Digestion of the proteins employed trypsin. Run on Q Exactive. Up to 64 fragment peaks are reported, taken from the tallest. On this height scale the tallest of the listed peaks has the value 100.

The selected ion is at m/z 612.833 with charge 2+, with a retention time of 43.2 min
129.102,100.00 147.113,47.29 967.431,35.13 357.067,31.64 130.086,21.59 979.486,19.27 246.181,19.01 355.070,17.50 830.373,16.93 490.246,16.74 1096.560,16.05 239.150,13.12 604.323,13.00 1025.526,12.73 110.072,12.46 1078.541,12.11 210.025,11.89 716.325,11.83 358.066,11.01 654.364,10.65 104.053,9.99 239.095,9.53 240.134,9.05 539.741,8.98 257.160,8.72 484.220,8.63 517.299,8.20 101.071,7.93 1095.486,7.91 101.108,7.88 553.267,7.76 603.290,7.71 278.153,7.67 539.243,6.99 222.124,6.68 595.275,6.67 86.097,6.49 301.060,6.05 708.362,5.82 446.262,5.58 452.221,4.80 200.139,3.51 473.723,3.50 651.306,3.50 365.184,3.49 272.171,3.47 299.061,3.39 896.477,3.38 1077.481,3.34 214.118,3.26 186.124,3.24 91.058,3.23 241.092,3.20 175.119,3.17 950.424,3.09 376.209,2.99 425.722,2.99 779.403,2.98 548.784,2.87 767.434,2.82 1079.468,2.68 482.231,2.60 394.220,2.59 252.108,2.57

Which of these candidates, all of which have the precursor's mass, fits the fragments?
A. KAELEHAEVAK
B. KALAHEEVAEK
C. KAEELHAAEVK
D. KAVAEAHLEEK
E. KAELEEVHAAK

C. Matched b and y ions: 12 for A, 8 for B, 17 for C, 6 for D and 8 for E.

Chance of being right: 99%
Peaks accounted for: 147.11: y(1) | 246.18: y(2) | 446.26: y(4) | 517.30: y(5) | 654.36: y(6) | 767.43: y(7) | 896.48: y(8) | 1025.53: y(9) | 1096.56: y(10) | 548.78: y(10)²⁺ | 200.14: b(2) | 708.36: b(6) | 779.40: b(7) | 425.72: b(8)²⁺ | 979.49: b(9) | 490.25: b(9)²⁺ | 1078.54: b(10) | 129.10: y(1)-H2O | 130.09: y(1)-NH3 | 101.11: a(1) | 604.32: prec-NH3²⁺ | 86.10: Imm-L/I | 110.07: Imm-H
Likely co-fragmented peptide: KQHNYTSSMK, 2+, precursor 612.29. Ions: 257.16: b(2) | 278.15: y(2) | 365.18: y(3) | 394.22: b(3) | 553.27: y(5) | 716.33: y(6) | 830.37: y(7) | 967.43: y(8) | 1077.48: b(9) | 1095.49: y(9)